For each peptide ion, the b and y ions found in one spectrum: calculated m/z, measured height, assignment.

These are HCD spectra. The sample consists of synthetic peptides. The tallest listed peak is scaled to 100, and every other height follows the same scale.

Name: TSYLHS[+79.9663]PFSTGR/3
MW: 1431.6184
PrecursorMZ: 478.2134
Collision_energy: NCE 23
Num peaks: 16
175.119 1 y1+
189.087 31 b2+
210.614 1 y4++
332.674 10 y6++
333.188 10 y3+
385.149 3 b6++
416.173 2 y7++
420.220 36 y4+
484.703 23 y8++
507.210 1 b8++
541.245 24 y9++
567.289 4 y5+
622.777 100 y10++
664.341 10 y6+
666.293 45 y11++
831.340 4 y7+

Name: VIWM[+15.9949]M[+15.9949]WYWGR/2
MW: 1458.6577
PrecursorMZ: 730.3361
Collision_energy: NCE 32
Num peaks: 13
175.119 35 y1+
213.160 32 b2+
232.140 89 y2+
399.239 15 b3+
418.220 100 y3+
531.220 15 y7++
546.274 12 b4+
581.283 92 y4+
624.260 43 y8++
767.362 96 y5+
914.398 88 y6+
1061.433 67 y7+
1247.512 49 y8+

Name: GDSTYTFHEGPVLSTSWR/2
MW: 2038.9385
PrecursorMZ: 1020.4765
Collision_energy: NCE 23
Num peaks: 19
175.119 6 y1+
361.198 4 y2+
448.230 3 y3+
549.278 3 y4+
636.310 15 y5+
749.394 10 y6+
758.881 15 y13++
772.315 6 b7+
840.412 16 y14++
909.374 23 b8+
934.452 100 y16++
945.515 12 y8+
1002.537 52 y9+
1038.416 35 b9+
1095.438 4 b10+
1131.579 20 y10+
1268.638 31 y11+
1404.643 6 b13+
1415.707 6 y12+

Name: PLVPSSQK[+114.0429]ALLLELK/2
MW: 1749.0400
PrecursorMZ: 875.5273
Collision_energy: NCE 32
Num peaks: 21
147.113 8 y1+
211.144 100 b2+
260.197 12 y2+
310.213 25 b3+
389.239 6 y3+
407.265 2 b4+
502.324 6 y4+
615.408 6 y5+
628.882 3 y10++
672.398 2 y11++
720.925 66 y12++
728.492 4 y6+
770.459 15 y13++
799.529 9 y7+
1041.667 8 y8+
1135.647 2 b10+
1169.725 2 y9+
1256.757 6 y10+
1343.789 7 y11+
1440.842 63 y12+
1539.911 2 y13+

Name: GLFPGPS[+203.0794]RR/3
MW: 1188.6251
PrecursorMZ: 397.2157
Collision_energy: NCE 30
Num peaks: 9
171.113 12 b2+
175.119 10 y1+
318.181 2 b3+
359.696 4 y4++
388.206 9 y5++
436.733 100 y6++
510.267 50 y7++
718.384 1 y4+
775.406 3 y5+

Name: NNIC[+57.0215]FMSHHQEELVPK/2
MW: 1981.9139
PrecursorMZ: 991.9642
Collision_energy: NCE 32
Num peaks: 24
147.113 18 y1+
229.093 44 b2+
244.166 100 y2+
342.177 19 b3+
343.234 8 y3+
502.208 4 b4+
585.361 3 y5+
635.266 5 b10++
649.276 3 b5+
699.788 11 b11++
764.309 67 b12++
820.851 33 b13++
870.385 6 b14++
979.521 3 y8+
1004.408 4 b8+
1116.580 3 y9+
1141.467 8 b9+
1203.612 4 y10+
1269.525 4 b10+
1334.652 3 y11+
1398.568 11 b11+
1527.610 12 b12+
1640.694 12 b13+
1739.763 16 b14+

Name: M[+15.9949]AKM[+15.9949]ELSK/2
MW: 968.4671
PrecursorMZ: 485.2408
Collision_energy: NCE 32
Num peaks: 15
147.113 100 y1+
219.080 16 b2+
234.145 68 y2+
312.130 4 b5++
312.157 4 y5++
347.175 10 b3+
347.229 19 y3+
376.205 17 y6++
411.723 20 y7++
494.210 4 b4+
623.307 28 y5+
736.337 14 b6+
751.402 27 y6+
822.439 11 y7+
823.369 6 b7+

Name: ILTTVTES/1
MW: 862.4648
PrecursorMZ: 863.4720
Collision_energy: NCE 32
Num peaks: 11
227.175 100 b2+
235.092 5 y2+
328.223 33 b3+
336.140 21 y3+
429.271 16 b4+
435.209 5 y4+
528.339 12 b5+
536.256 4 y5+
629.387 4 b6+
637.304 3 y6+
758.429 4 b7+

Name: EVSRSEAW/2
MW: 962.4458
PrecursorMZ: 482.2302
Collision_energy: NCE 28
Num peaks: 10
205.097 100 y1+
229.118 7 b2+
276.134 28 y2+
472.251 3 b4+
559.283 3 b5+
648.310 4 y5+
688.326 29 b6+
735.342 75 y6+
759.363 65 b7+
834.410 15 y7+

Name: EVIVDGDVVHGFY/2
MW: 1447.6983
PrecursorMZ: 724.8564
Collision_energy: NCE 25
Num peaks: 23
182.081 14 y1+
229.118 100 b2+
329.150 2 y2+
342.202 68 b3+
386.171 1 y3+
441.271 15 b4+
523.230 22 y4+
554.259 12 y10++
556.298 6 b5+
560.785 1 b11++
610.801 28 y11++
613.319 1 b6+
622.298 10 y5+
634.320 3 b12++
721.367 8 y6+
728.346 2 b7+
836.394 6 y7+
893.415 38 y8+
1008.442 100 y9+
1063.542 2 b10+
1107.510 75 y10+
1220.595 34 y11+
1267.632 3 b12+

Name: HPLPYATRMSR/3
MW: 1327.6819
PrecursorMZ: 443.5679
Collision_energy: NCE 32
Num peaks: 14
175.119 8 y1+
235.119 11 b2+
348.203 2 b3+
361.192 2 y6++
393.191 3 y3+
442.724 3 y7++
445.256 1 b4+
491.250 87 y8++
547.792 23 y9++
596.319 100 y10++
608.319 1 b5+
721.377 1 y6+
884.441 1 y7+
981.493 7 y8+